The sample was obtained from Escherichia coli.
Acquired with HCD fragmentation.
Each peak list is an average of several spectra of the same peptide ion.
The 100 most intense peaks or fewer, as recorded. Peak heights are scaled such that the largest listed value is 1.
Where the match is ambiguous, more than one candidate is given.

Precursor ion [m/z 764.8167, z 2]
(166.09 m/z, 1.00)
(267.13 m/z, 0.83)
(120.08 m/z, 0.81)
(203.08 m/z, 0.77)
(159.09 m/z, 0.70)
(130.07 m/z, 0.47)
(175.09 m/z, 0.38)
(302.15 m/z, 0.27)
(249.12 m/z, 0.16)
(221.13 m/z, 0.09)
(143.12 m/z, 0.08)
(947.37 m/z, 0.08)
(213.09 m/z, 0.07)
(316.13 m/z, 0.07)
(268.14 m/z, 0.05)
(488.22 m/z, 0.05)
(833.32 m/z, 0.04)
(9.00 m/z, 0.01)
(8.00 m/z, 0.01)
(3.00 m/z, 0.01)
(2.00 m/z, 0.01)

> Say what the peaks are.
166.09 -> y1 +F, 267.13 -> y2 +T, 203.08 -> b2 +MA, 302.15 -> b3 +V, 488.22 -> b5 +AD, 947.37 -> b9, 249.12 -> y2-H2O, 175.09 -> a2, 316.13 -> int. WE, 120.08 -> imm F, 159.09 -> imm W, 268.14 -> y2 iso1

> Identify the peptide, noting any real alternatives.
MAVADSEENWETF
Confidence in the match: 99%
Other possibilities: none found